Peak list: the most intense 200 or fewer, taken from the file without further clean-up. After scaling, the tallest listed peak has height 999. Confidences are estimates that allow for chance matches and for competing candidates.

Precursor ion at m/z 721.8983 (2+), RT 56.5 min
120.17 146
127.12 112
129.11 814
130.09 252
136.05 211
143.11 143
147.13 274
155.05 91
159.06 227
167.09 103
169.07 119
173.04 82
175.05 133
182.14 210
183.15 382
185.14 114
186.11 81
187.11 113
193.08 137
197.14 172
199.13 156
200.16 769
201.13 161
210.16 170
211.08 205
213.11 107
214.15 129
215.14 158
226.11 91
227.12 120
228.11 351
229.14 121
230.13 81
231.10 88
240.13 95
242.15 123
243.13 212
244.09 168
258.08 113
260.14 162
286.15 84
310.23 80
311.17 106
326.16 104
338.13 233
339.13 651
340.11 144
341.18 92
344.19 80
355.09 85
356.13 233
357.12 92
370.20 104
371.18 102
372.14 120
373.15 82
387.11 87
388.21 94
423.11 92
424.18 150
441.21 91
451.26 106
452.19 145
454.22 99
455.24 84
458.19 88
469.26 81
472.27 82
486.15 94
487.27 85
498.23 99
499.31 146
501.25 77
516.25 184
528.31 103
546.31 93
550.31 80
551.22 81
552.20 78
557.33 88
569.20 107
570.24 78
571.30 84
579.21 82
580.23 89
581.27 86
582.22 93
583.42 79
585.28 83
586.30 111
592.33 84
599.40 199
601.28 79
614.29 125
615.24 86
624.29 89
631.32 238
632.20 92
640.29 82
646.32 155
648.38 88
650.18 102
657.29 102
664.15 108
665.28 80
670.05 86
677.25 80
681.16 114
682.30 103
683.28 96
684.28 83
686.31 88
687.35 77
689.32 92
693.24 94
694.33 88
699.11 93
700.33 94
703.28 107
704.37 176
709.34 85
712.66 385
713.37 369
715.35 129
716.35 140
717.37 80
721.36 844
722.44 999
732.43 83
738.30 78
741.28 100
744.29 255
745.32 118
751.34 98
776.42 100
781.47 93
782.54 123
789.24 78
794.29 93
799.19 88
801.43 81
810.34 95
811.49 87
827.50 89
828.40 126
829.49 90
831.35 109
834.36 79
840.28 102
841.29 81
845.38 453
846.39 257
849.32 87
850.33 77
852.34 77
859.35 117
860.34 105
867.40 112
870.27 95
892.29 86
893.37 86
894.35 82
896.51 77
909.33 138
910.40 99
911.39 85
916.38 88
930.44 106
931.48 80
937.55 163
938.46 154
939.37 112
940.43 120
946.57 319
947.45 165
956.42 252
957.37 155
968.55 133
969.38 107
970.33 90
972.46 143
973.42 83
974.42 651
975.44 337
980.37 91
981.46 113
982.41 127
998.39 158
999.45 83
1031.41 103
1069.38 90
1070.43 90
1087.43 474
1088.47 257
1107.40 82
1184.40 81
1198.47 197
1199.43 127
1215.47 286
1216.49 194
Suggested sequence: QVQIETLDQQLK (very strong)
PTMs: none; Theoretical neutral mass: 1441.7777 Da; Mass error: +3.0 ppm; Backbone bonds with an ion: 10 of 11; Protein match: Sorting nexin-2 (A0A913Y7U5); Residues: 270-281; Residues whose order the peaks leave open: Q1-V2
Explained peaks: 147.13 y1, 260.14 y2, 388.21 y3, 516.25 y4, 631.32 y5, 744.29 y6, 845.38 y7, 974.42 y8, 1087.43 y9, 1215.47 y10, 228.11 b2, 356.13 b3, 469.26 b4, 129.11 y1-H2O, 211.08 b2-NH3, 338.13 b3-H2O, 339.13 b3-NH3, 451.26 b4-H2O, 452.19 b4-NH3, 580.23 b5-H2O, 200.16 a2, 441.21 a4, 712.66 precursor-H2O++, 632.20 y5 isotope, 745.32 y6 isotope, 846.39 y7 isotope, 975.44 y8 isotope, 1088.47 y9 isotope, 1216.49 y10 isotope

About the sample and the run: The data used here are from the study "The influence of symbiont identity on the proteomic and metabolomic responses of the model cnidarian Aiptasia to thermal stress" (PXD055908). The material is from Exaiptasia diaphana. Sample details: material: host tissue fraction (symbionts removed). The digest was prepared with trypsin. The peptide ions were fragmented by HCD; the mass spectrometer was Orbitrap Fusion Lumos. Expect fragment mass errors of up to 0.5 m/z.